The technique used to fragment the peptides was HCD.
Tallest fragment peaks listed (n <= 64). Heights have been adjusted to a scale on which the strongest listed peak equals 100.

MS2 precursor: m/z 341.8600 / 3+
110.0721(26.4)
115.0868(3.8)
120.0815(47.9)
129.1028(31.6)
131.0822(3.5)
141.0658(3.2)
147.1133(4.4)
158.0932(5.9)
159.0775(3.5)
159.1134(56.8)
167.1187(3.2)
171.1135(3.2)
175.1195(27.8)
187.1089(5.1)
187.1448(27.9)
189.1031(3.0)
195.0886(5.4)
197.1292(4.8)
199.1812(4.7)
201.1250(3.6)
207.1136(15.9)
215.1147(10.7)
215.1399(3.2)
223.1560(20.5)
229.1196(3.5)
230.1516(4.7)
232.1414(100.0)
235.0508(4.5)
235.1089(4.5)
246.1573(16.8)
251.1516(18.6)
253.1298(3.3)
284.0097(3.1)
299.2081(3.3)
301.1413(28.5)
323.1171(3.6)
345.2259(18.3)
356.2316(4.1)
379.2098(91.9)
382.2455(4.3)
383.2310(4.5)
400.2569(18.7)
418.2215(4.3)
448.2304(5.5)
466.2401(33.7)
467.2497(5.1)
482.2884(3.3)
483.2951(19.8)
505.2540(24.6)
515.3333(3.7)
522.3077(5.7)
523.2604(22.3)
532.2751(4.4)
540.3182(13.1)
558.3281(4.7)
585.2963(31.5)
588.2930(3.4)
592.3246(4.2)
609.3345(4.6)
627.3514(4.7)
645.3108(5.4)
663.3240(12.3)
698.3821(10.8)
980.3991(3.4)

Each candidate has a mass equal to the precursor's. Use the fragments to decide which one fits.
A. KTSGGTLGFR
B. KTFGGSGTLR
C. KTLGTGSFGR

C

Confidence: confident, 99%
What each peak is: y_2 232.1414, y_3 379.2098, Imm-F 120.0815, y_4 466.2401, int. TL-CO 187.1448, y_1 175.1195, y_5-H2O 505.2540, y_5 523.2604, b_5-H2O 483.2951, b_4 400.2569, b_5^2+ 251.1516, int. SF-CO 207.1136, b_6-H2O 540.3182, y_7-H2O 663.3240, y_2-NH3 215.1147, y_1-NH3 158.0932, y_9^2+ 448.2304, int. TL-H2O 197.1292, b_2 230.1516, b_6 558.3281, b_7-H2O 627.3514, b_4-NH3 383.2310, int. SF 235.1089, b_4-H2O 382.2455, int. GT-CO 131.0822, int. GT 159.0775, y_5-H2O^2+ 253.1298, int. LG 171.1135, int. GT-H2O 141.0658, int. TL 215.1399